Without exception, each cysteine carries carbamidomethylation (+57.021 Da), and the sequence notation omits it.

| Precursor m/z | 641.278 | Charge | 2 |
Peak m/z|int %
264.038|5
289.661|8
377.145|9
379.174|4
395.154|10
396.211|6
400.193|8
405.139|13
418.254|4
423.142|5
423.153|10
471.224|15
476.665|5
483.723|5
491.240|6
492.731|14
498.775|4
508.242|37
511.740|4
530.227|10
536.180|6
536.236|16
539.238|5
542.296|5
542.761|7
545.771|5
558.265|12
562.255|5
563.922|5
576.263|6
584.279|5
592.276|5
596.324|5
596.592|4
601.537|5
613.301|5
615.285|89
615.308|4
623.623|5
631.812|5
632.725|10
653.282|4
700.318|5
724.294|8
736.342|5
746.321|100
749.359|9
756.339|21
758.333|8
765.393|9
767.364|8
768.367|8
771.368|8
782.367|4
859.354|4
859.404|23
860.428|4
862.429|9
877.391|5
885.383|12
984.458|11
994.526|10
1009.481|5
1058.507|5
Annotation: 400.193 (y4); 471.224 (y5 +A); 558.265 (y6 +S); 615.285 (y7 +G); 746.321 (y8 +M); 859.404 (y9 +I); 511.740 (y10²⁺ +Y); 423.153 (b4); 536.236 (b5 +I); 724.294 (b7 +MG); 405.139 (b4-H2O); 395.154 (a4); 508.242 (a5)
Putative peptide: GDSYIMGSAAN(-17.03)GR
ID confidence: likely
Neutral mass: 1280.541 Da

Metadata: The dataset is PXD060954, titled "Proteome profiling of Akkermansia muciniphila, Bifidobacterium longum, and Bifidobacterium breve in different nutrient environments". The sample derives from Akkermansia muciniphila ATCC BAA-835. Conditions of this sample: strain: ATCC BAA-835; treatment: monoculture; medium: BHI base medium; material: cell pellet; time: 24 h. Digestion of the proteins employed trypsin. Instrument = timsTOF Pro.